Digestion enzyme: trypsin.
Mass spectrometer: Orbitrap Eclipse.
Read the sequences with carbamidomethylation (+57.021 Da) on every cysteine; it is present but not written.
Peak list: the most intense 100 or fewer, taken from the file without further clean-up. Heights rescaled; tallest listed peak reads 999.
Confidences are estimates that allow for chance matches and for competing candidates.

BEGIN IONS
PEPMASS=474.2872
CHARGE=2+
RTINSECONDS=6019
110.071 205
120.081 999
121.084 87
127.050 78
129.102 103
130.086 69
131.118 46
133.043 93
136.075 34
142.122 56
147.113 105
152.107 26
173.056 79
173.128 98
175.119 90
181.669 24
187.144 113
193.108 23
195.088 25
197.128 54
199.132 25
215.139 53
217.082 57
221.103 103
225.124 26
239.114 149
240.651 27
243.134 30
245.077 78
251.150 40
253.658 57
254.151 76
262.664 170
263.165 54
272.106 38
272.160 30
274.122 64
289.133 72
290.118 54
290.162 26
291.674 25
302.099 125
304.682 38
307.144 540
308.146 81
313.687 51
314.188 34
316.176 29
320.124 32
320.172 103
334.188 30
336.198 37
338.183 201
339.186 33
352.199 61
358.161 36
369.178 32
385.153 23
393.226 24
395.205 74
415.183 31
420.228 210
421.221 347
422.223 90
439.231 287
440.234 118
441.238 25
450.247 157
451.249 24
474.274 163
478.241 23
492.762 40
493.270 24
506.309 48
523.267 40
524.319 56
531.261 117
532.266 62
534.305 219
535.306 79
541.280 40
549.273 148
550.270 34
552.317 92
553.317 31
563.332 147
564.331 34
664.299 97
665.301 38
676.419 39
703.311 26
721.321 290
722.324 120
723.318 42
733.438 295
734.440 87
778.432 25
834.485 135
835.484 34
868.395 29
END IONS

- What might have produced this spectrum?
  LTGLLGAFR
Est. probability: 0.99
Alternative assignments: nothing close

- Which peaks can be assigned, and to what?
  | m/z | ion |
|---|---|
| 120.081 | imm(F) |
| 121.084 | imm(F) isotope |
| 175.119 | y1 |
| 187.144 | a2 |
| 197.128 | b2-H2O |
| 215.139 | b2 |
| 254.151 | b3-H2O |
| 272.160 | b3 |
| 393.226 | y3 |
| 450.247 | y4 |
| 451.249 | y4 isotope |
| 563.332 | y5 |
| 564.331 | y5 isotope |
| 676.419 | y6 |
| 733.438 | y7 |
| 734.440 | y7 isotope |
| 834.485 | y8 |
| 835.484 | y8 isotope |
Likely also present: SLHTLFGDELCK, 3+, precursor 473.90. Ions: y1 147.113, y2 307.144, b3 338.183, y3 420.228, b4 439.231, y4 549.273, b5 552.317, y5 664.299, y6 721.321, y7 868.395